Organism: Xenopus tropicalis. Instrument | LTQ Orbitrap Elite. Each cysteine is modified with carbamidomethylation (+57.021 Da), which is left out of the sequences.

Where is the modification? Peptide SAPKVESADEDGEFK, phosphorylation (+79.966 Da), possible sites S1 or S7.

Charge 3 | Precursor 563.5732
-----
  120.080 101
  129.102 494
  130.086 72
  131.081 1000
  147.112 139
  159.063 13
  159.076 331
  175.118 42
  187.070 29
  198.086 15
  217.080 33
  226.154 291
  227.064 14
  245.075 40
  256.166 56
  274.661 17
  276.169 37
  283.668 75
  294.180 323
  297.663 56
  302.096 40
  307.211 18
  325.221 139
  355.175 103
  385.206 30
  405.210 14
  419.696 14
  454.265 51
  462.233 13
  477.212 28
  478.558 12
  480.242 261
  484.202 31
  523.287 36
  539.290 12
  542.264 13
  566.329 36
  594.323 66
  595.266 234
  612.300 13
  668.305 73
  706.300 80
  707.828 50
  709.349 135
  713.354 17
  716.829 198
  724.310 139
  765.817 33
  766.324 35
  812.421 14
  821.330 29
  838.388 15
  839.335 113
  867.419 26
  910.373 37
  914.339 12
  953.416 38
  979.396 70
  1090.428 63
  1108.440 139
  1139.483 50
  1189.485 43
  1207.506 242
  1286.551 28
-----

The ion evidence from b2 at 159.076 and y13^2 at 765.817 matches a modified S7 and not a modification on S1. It is on S7, making the peptide SAPKVES[+79.9663]ADEDGEFK.

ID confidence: near certain, 99%
Peaks accounted for:
120.080  imm F
129.102  y1-H2O
130.086  y1-NH3
131.081  a2
147.112  y1
159.076  b2
187.070  int AD
217.080  int DE-CO
226.154  int PK
227.064  int DE-H2O
245.075  int DE
276.169  y2-H2O
294.180  y2
297.663  b6-H2O^2
302.096  int EDG
325.221  int PKV
405.210  y3-H2O
454.265  int PKVE
462.233  y4-H2O
480.242  y4
594.323  b6-H2O
595.266  y5
668.305  y12-H3PO4^2
706.300  y6-H2O
716.829  y13-H3PO4^2
724.310  y6
765.817  y13^2
766.324  y13^2+i
821.330  y7-H2O
839.335  y7
867.419  b9-H3PO4
910.373  y8
979.396  y9-H3PO4
1108.440  y10-H3PO4
1207.506  y11-H3PO4